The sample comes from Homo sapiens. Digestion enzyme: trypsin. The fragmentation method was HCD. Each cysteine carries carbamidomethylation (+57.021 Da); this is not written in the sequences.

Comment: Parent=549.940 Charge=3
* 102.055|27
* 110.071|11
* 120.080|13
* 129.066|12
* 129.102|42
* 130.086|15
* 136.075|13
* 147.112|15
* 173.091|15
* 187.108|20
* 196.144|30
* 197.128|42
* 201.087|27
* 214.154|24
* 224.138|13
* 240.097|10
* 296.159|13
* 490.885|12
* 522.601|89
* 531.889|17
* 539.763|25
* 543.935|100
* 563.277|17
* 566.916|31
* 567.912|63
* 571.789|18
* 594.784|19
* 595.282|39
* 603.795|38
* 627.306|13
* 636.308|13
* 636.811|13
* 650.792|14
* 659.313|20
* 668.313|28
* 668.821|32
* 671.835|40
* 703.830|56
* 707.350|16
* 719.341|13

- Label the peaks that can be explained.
  - 147.112: y1 +K
- 707.350: y5
- 539.763: y8++ +EEL
- 603.795: y9++ +Q
- 668.313: y10++ +E
- 703.830: y11++ +A
- 129.102: y1-H2O
- 130.086: y1-NH3
- 571.789: y9-CH4SO++
- 594.784: y9-H2O++
- 595.282: y9-NH3++
- 659.313: y10-H2O++
- 671.835: y11-CH4SO++
- 224.138: b2-H2O
- 296.159: b3-NH3
- 668.821: b11-H2O++
- 214.154: a2
- 543.935: precursor-H2O+++
- 173.091: internal AE-CO
- 201.087: internal AE
- 102.055: Imm-E

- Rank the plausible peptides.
  QLAEQEELERQM[+15.9949]K
Probability correct: 99%
Lower-ranked matches: none in contention